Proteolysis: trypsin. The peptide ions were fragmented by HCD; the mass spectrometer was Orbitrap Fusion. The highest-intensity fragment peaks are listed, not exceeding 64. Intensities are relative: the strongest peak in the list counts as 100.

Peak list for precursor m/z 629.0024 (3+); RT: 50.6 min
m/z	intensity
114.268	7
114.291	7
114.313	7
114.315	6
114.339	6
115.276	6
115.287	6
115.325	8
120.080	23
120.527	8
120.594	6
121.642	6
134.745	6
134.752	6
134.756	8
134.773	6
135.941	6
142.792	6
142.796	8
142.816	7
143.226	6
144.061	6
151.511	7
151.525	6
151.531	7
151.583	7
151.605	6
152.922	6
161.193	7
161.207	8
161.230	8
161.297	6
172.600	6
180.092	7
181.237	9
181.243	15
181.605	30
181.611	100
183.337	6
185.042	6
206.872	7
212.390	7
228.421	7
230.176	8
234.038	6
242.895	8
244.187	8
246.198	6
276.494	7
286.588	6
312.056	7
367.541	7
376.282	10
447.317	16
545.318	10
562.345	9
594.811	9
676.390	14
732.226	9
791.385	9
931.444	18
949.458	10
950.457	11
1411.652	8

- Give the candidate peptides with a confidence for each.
  [TMT6plex]-VTDMDGTFLNDAK[TMT6plex]
Confidence in the match: 99%

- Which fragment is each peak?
  120.080 -> imm F | 376.282 -> y1 | 447.317 -> y2 | 545.318 -> b3 | 562.345 -> y3 | 676.390 -> y4 | 791.385 -> b5 | 931.444 -> b7-H2O | 949.458 -> b7 | 950.457 -> b7 isotope

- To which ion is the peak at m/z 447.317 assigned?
  The peak at m/z 447.317 comes from y2, that is, the last 2 residues (AK), charge 1+.

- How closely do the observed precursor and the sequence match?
  Compared with the calculated m/z (628.9974), the error amounts to +7.9 ppm.